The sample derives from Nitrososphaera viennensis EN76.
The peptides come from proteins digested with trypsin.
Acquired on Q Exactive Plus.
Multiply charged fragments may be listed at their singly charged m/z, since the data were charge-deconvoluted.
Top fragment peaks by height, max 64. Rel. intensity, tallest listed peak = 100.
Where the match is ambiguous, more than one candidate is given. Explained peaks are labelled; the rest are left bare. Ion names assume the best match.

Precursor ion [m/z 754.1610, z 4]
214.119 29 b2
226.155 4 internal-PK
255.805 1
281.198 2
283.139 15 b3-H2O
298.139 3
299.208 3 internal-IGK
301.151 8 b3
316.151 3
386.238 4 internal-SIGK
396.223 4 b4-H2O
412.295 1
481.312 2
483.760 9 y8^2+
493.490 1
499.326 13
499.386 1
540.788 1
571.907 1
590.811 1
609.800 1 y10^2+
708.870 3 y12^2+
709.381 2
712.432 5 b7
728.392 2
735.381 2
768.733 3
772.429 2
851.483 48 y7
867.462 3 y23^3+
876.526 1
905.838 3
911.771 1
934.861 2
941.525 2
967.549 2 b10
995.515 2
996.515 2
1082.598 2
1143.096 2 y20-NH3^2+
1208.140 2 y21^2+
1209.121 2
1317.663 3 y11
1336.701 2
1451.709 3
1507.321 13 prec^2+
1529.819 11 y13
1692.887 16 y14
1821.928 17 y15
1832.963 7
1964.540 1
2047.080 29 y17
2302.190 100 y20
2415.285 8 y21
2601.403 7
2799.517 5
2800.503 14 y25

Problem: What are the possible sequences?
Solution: NVSIGKLPSAPKEYIVVHDDPTRPQPR (0.99)

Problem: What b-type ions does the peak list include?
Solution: b2, b3, b7 and b10.